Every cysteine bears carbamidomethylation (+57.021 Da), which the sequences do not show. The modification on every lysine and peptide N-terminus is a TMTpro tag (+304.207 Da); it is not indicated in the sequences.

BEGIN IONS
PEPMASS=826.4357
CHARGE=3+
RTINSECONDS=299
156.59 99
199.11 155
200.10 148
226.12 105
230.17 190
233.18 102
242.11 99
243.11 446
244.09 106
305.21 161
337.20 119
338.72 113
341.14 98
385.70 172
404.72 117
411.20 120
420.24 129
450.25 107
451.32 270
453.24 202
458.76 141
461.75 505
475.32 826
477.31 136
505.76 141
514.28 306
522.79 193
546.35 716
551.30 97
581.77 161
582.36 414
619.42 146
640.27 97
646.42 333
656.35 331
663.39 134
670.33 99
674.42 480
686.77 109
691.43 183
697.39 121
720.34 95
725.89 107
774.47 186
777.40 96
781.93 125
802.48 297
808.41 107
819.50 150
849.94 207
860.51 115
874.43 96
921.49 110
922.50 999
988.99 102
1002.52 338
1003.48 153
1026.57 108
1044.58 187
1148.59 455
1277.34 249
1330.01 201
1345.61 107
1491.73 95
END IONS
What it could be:
#1 AVAQQNQGEVPEPQDMK [99%]
Modified residues: only the fixed ones; Calculated monoisotopic mass: 2476.2877 Da; Error: -1.0 ppm; Bond coverage: 10 of 16; Organism: Homo sapiens; Cleavage: one end was not made by the enzyme; Residues whose order the peaks leave open: A1-V2, N6-Q7, G8-V10, P11-E12, P13-Q14
Peak annotations: 922.50 -> y5+; 475.32 -> b2+; 546.35 -> b3+; 461.75 -> y5++; 674.42 -> b4+; 1148.59 -> y7+; 243.11 -> internal QN; 582.36 -> y2+; 646.42 -> a4+; 802.48 -> b5+; 451.32 -> y1+; 453.24 -> y5-NH3++; 1044.58 -> b7+; 774.47 -> a5+; 305.21 -> whole tag; 200.10 -> internal AQ; 697.39 -> y3+; 1026.57 -> b7-H2O+; 808.41 -> y4-NH3+; 244.09 -> internal QD; 226.12 -> internal PQ; 341.14 -> internal PQD

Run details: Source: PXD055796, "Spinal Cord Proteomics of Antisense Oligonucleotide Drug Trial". Organism of origin: Homo sapiens. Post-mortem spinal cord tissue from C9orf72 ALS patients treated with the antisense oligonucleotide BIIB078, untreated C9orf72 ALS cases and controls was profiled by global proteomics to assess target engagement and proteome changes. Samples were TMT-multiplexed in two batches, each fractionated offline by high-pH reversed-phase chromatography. The sample: run type: fraction series; material: spinal cord tissue; extract: high-pH reversed-phase peptide fraction; fraction: 56. Digest: trypsin. The fragmentation method was HCD, and the measurements were made on Orbitrap Astral.